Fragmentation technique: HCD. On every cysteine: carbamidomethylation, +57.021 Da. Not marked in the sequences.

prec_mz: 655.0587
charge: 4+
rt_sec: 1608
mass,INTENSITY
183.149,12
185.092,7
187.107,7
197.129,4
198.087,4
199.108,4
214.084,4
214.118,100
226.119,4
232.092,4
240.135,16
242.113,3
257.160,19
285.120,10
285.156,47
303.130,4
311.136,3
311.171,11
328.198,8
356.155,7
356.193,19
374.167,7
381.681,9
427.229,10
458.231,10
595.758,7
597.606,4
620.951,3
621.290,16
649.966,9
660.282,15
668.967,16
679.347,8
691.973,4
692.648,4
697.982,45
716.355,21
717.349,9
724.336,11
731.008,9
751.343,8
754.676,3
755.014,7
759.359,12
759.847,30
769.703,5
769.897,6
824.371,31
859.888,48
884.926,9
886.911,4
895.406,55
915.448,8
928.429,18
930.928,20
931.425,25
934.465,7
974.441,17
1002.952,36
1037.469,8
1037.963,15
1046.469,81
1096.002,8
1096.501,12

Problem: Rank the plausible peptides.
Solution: AAAAAAVSGSAAAEAKECDRPCVNGGR (prob. 99%)

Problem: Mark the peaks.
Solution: 214.118 = b3, 1046.469 = y20²⁺, 895.406 = y16²⁺, 859.888 = y15²⁺, 285.156 = b4, 697.982 = y20³⁺, 1002.952 = y19²⁺, 824.371 = y14²⁺, 759.847 = y13²⁺, 931.425 = y17²⁺+i, 930.928 = y17²⁺, 356.193 = b5, 257.160 = a4, 974.441 = y18²⁺, 668.967 = y19³⁺, 1037.963 = y20-NH3²⁺, 660.282 = y11²⁺, 1096.501 = y21²⁺+i, 759.359 = y7, 724.336 = y12²⁺, 458.231 = y8²⁺, 427.229 = b6, 731.008 = y21³⁺, 649.966 = y18³⁺, 751.343 = y13-NH3²⁺, 915.448 = y8, 328.198 = a5, 1037.469 = y20-H2O²⁺, 1096.002 = y21²⁺, 187.107 = int. VS, 755.014 = y22³⁺+i, 595.758 = y10²⁺, 303.130 = int. SGSA, 232.092 = int. SGS, 214.084 = int. SGS-H2O, 620.951 = y17³⁺, 754.676 = y22³⁺

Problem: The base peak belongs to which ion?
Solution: Ion b3 is the peak at m/z 214.118: the first 3 residues (AAA), charge 1+.